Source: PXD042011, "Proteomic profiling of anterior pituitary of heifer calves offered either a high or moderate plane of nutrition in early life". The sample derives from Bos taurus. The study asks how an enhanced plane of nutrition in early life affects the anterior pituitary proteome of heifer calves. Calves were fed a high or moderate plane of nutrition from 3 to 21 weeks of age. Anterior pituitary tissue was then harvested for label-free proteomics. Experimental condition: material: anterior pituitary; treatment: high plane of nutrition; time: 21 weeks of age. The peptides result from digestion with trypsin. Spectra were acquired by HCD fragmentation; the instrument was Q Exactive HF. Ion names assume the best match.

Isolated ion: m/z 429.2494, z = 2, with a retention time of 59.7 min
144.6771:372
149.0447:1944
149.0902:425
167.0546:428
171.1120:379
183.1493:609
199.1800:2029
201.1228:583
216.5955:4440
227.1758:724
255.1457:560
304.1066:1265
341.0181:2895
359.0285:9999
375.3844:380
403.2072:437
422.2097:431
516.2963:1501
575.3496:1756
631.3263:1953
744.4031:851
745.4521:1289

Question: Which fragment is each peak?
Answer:
mz,ion
403.2072,y3+
516.2963,y4+
631.3263,y5+
744.4031,y6+
227.1758,b2+
255.1457,y2-NH3+
199.1800,a2+

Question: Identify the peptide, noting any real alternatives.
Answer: LLDLMPR
Confidence in the match: firm, 99%